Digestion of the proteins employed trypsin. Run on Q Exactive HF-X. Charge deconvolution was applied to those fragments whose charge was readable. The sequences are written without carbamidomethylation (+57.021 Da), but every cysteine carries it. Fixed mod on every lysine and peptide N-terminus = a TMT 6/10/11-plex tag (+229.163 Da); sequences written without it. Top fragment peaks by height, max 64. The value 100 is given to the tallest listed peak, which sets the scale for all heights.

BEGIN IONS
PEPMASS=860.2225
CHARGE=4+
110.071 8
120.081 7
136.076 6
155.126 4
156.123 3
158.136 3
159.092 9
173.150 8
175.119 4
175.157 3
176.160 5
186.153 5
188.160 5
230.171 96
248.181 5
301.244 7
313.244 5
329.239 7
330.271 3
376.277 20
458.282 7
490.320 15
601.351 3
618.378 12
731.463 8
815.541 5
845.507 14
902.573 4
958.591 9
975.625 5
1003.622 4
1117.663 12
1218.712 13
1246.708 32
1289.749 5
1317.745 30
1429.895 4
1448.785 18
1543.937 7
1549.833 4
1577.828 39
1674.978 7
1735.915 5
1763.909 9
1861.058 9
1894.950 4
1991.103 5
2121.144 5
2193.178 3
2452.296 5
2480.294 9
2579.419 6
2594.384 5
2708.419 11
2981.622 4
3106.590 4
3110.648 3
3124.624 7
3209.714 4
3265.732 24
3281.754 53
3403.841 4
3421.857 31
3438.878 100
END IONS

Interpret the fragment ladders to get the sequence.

The precursor appears at m/z 860.2225 with charge 4+; its neutral mass is 3436.861 Da.

y series | from C-terminus | start H2O + H+ (19.018):
y1 376.277: +357.259 = K(+229.16)
y2 490.320: +114.043 = N
y3 618.378: +128.058 = Q
y4 731.463: +113.085 = L/I
y5 845.507: +114.044 = N
y6 958.591: +113.084 = L/I
y8 1429.895: +471.304 = a gap that fits K(+229.16) + N (order open)
y9 1543.937: +114.042 = N
y10 1674.978: +131.041 = M
y11 1861.058: +186.080 = W
y13 2121.144: +260.086 = a gap that fits E + M (order open)
Gap between the last y ion and the whole peptide (MH+): 1316.72 = an unassigned stretch

Here is the b series, read from the N-terminus and starting from a proton (1.007):
b1 329.239: +328.232 = V with the terminal +229.16
b2 458.282: +129.043 = E
b3 815.541: +357.259 = K(+229.16)
b4 902.573: +87.032 = S
b5 1003.622: +101.049 = T
b6 1117.663: +114.041 = N
b7 1246.708: +129.045 = E
b8 1317.745: +71.037 = A
b9 1448.785: +131.040 = M
b10 1577.828: +129.043 = E
b11 1763.909: +186.081 = W
b12 1894.950: +131.041 = M
b ion 2480.294: +585.344 = an unassigned stretch

So far the sequence reads VEKSTNEAMEWMN[471.304]LNLQNK, with masses in place of the unread parts. Each L may be isoleucine.

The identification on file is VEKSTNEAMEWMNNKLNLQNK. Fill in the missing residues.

- NK[TMT6plex]: calculated 471.301, observed 471.304
Its calculated mass is 3436.862 Da, and the precursor gives 3436.861.

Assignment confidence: confident
Ions assigned:
- y1+, 376.277
- y2+, 490.320
- y3+, 618.378
- y4+, 731.463
- y5+, 845.507
- y6+, 958.591
- y8+, 1429.895
- y9+, 1543.937
- y10+, 1674.978
- y11+, 1861.058
- y13+, 2121.144
- b1+, 329.239
- b2+, 458.282
- b3+, 815.541
- b4+, 902.573
- b5+, 1003.622
- b6+, 1117.663
- b7+, 1246.708
- b8+, 1317.745
- b9+, 1448.785
- b10+, 1577.828
- b11+, 1763.909
- b12+, 1894.950
- b15+, 2480.294
- y3-NH3+, 601.351
- a1+, 301.244
- a5+, 975.625
- a7+, 1218.712
- a8+, 1289.749
- a10+, 1549.833
- a11+, 1735.915
- a15+, 2452.296
- imm(W), 159.092
- whole tag, 230.171